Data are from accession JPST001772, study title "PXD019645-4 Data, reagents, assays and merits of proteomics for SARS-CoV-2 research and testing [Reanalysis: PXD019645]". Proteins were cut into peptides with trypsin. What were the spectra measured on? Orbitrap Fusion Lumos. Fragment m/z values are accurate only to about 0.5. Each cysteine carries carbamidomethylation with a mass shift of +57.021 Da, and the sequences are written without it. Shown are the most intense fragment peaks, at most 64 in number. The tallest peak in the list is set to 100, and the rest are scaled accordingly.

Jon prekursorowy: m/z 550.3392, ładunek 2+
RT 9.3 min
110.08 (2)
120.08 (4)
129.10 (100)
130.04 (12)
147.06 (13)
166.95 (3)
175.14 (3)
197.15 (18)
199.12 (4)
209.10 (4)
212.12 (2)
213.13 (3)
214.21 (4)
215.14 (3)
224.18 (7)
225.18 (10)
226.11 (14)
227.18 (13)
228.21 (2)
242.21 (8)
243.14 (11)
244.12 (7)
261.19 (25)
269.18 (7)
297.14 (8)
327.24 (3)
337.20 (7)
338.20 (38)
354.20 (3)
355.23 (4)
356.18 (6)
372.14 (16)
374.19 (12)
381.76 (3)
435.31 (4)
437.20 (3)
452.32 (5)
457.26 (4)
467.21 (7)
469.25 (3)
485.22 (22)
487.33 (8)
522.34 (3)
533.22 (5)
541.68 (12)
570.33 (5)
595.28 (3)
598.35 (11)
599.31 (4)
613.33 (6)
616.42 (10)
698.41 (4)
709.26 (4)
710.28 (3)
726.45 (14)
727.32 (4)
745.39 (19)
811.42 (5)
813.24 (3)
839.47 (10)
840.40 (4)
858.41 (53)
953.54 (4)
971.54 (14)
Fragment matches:
ion	m/z
y1 +K	147.06
y2 +N	261.19
y3 +L	374.19
y4 +L	487.33
y5 +E	616.42
y6 +E	745.39
y7 +L	858.41
y8 +L	971.54
b2 +KL	242.21
b3 +L	355.23
b5 +EE	613.33
b6 +L	726.45
b7 +L	839.47
y1-H2O	129.10
y2-H2O	243.14
y3-H2O	356.18
y4-H2O	469.25
y5-H2O	598.35
b2-H2O	224.18
b2-NH3	225.18
b3-H2O	337.20
b3-NH3	338.20
b4-NH3	467.21
b5-H2O	595.28
a2	214.21
a3	327.24
a6	698.41
Putative peptide: KLLEELLNK (0.99)
PTMs: none
Formula: C50H90N12O15
Theoretical neutral mass: 1098.6649 Da
Error: -0.9 ppm
Share of listed intensity explained: 65%
Backbone bonds with an ion: 8 of 8
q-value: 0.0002
Neutral mass: 1098.664 Da
Order taken from the database: none